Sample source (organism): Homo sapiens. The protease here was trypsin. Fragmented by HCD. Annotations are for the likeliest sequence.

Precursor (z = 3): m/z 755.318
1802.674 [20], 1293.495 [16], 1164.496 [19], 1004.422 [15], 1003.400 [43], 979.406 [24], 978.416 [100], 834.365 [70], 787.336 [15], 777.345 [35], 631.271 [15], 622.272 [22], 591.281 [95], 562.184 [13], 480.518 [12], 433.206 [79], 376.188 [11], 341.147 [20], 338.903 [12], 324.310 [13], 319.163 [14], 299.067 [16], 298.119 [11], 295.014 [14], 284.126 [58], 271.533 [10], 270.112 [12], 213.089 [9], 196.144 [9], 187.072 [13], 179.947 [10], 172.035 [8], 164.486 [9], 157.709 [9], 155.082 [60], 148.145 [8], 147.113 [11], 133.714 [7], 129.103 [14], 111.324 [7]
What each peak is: 129.103 = y1-H2O, 147.113 = y1, 155.082 = internal-PG, 187.072 = internal-GE, 213.089 = b2, 284.126 = internal-EPG, 319.163 = y3, 341.147 = internal-PGEG, 376.188 = y4, 433.206 = y5, 591.281 = y7, 622.272 = y15-H2O 2+, 631.271 = y15 2+, 777.345 = y9, 787.336 = b7, 834.365 = y10, 978.416 = y12, 1003.400 = b9, 1164.496 = y14
Potential peptides:
1. PDKDMEASEPGEGSGGESAGGGDK, probability 0.99
Modified residues: none
Chemical formula: C88H138N26O42S
Monoisotopic mass: 2262.9183 Da
Share of listed intensity explained: 73%
From protein: Coiled-coil domain-containing protein 107 (CCDC107, Q8WV48)
Organism: Homo sapiens
Residues the ladder does not order: P1-D2, K3-A7, S8-E9, G11-E12, G13-S14, G16-E17, S18-A19, G22-D23